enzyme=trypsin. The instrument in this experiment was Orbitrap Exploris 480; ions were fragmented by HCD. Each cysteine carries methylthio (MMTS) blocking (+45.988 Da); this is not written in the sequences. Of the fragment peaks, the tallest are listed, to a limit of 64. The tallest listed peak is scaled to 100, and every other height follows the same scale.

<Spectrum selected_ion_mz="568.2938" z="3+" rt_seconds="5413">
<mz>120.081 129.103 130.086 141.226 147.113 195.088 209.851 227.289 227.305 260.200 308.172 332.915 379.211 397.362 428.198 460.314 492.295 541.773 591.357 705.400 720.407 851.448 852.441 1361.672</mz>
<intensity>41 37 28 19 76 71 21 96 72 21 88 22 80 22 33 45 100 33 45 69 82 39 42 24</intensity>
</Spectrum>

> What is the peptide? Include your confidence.
GHLALLDMM[Oxidation]NMSLIK (confidence 98%)

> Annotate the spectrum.
492.295 [b5], 308.172 [b3], 720.407 [b7], 379.211 [b4], 147.113 [y1], 195.088 [b2], 705.400 [y6], 460.314 [y4], 591.357 [y5], 852.441 [y7], 851.448 [b8], 129.103 [y1-H2O], 130.086 [y1-NH3], 260.200 [y2]

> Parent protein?
non-specific serine/threonine protein kinase (AT9943_LOCUS10631, A0A7G2EMW4), residues 144 to 158; the same sequence is also encoded elsewhere (other genes: 2).

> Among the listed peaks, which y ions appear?
y1, y2, y4, y5, y6 and y7.

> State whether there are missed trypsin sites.
Missed cleavages: none.

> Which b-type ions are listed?
b2, b3, b4, b5, b7 and b8.